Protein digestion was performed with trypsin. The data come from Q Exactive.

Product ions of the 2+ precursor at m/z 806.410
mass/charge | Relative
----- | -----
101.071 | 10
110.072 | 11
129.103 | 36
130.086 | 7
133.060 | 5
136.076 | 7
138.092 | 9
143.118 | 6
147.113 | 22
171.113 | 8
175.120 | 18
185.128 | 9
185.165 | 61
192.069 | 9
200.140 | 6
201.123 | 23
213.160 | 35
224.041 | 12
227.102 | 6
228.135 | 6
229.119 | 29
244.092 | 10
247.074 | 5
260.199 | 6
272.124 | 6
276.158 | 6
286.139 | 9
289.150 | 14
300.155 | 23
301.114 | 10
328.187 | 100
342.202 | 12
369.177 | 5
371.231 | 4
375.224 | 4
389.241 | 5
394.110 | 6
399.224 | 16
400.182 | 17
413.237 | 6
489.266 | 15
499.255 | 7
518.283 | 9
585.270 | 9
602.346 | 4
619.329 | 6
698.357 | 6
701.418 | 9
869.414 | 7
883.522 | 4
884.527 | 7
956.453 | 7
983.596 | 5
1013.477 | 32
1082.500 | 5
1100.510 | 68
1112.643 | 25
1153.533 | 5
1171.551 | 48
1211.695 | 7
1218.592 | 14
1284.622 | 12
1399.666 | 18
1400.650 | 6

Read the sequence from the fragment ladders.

Precursor m/z = 806.410, charge = 2+, neutral mass = 1610.805 Da.

y series read C-terminus first; origin at water plus a proton (19.018):
y1 147.113: +128.095 = K
y2 260.199: +113.086 = L/I
y3 389.241: +129.042 = E
y4 518.283: +129.042 = E
y5 619.329: +101.046 = T
y? 956.453: +337.124 = a stretch that the mass alone does not identify
y? 1013.477: +57.024 = G
y? 1100.510: +87.033 = S
y? 1171.551: +71.041 = A
y? 1284.622: +113.071 = L/I
y? 1399.666: +115.044 = D
Step from the final y ion to the whole peptide (MH+): 212.15 = a gap that may be L/I + V (this step gives no order)

The b series is read from the N-terminus and starts from a proton (1.007):
b2 213.160: +212.153 = a gap that may be L/I + V (this step gives no order)
b3 328.187: +115.027 = D

From these steps alone: [212.153 Da]DLASG[337.124 Da]TEELK. Each L may be isoleucine.

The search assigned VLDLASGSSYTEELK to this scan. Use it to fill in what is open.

Gap 212.153 -> VL (212.152)
Gap 337.124 -> SSY (337.127)
Its calculated mass is 1610.804 Da, and the precursor gives 1610.805.

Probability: 99%
Annotated peaks:
mz,ion
328.187,b3
1100.510,y10
185.165,a2
1171.551,y11
129.103,y1-18
213.160,b2
1013.477,y9
229.119,int LD
201.123,int LD-28
300.155,int DLA
147.113,y1
1399.666,y13
342.202,int LDL
1284.622,y12
518.283,y4
185.128,int LA
136.076,imm Y
956.453,y8
130.086,y1-17
260.199,y2
619.329,y5
413.237,int LDLA
389.241,y3
1153.533,y11-18
1082.500,y10-18
371.231,y3-18